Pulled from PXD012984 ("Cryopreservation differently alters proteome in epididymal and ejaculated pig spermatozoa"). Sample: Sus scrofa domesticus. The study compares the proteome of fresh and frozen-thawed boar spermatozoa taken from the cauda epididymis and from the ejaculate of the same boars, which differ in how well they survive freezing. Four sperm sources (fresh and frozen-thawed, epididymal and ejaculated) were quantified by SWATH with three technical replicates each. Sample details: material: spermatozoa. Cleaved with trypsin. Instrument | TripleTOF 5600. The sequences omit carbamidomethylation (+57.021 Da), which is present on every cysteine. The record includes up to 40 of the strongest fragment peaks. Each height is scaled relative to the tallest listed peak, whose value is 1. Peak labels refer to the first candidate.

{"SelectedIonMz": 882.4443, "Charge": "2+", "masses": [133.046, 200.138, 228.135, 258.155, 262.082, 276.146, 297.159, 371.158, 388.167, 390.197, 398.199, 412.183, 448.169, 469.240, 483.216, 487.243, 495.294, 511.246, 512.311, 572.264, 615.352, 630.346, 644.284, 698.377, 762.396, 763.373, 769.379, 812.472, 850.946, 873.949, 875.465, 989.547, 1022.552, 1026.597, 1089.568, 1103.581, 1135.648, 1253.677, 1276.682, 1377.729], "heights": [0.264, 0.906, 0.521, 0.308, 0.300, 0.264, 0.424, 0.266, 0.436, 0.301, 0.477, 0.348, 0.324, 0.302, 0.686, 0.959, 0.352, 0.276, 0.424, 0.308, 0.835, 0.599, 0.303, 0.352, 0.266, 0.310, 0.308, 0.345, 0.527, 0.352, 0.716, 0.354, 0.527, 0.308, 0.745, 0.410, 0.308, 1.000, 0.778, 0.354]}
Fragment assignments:
y4	487.243
a2	200.138
y5	615.352
y7	875.465
b2	228.135
b3	388.167
internal CTW	448.169
y4-H2O	469.240
y3	390.197
y6	762.396
Candidate peptides:
#1 NLCTWTILM[+15.9949]KPDQK 0.99
Mods: oxidation on M9 | Chemical formula: C77H126N20O23S2 | Precursor error: -0.3 ppm | Intensity explained: 31% | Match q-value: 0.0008